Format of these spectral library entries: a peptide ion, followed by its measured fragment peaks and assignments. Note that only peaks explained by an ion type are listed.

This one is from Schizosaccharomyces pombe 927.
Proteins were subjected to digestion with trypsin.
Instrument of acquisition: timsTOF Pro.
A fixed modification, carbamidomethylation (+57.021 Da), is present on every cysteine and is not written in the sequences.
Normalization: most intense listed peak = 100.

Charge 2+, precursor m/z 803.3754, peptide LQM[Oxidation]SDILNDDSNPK
350.105	12	internal M[Oxidation]SD
573.234	12	b5-H2O
591.246	39	b5
675.298	16	y6
682.797	25	y12^2+
737.828	26	y13-H2O^2+
789.340	100	y7
885.398	12	y8-NH3
902.422	85	y8
1015.495	12	y9
1217.565	19	y11
1218.560	21	y11 isotope
1347.583	11	y12-NH3
1492.669	20	y13
Confidence in the match: 99%

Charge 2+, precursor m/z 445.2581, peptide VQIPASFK
211.106	4	b2-NH3
341.218	7	b3
369.213	6	internal IPAS
381.211	11	y3
403.198	8	internal PASF
434.241	4	y4-H2O
549.305	100	y5
662.383	62	y6
790.442	5	y7
Confidence in the match: 98%

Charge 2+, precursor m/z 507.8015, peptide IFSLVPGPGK
233.167	3	a2
261.158	3	b2
301.187	9	y3
320.196	4	a3
330.184	3	b3-H2O
348.194	2	b3
358.209	12	y4
455.260	100	y5
554.331	14	y6
667.409	4	y7
754.448	35	y8
883.508	3	y9-H2O
901.504	9	y9
Confidence in the match: 99%

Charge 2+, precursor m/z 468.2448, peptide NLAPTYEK
411.224	49	y7^2+
439.220	19	y3
522.260	39	y4-H2O
540.268	84	y4
637.317	100	y5
708.357	25	y6
Confidence in the match: 99%